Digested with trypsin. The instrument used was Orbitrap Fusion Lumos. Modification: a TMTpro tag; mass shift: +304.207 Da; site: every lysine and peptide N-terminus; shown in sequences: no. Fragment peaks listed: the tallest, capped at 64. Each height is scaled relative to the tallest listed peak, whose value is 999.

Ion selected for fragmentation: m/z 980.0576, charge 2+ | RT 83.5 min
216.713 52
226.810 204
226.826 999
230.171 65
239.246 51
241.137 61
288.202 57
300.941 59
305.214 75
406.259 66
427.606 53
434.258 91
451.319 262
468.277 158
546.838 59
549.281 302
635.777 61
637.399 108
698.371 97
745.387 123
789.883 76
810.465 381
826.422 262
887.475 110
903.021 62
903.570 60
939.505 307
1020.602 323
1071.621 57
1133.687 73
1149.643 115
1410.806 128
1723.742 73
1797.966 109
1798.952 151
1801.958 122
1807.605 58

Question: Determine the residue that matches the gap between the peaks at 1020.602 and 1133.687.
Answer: Subtraction gives 113.085, which matches the residue mass of leucine or isoleucine (L/I) (113.084).

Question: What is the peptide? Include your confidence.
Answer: YTEQLPLPFDK
Estimated confidence: 99%
Could also be: none in contention

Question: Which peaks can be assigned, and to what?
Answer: 305.214: tag ion; 451.319: y1+; 468.277: b1+; 698.371: b3+; 810.465: y4+; 826.422: b4+; 939.505: b5+; 1020.602: y6+; 1133.687: y7+; 1149.643: b7+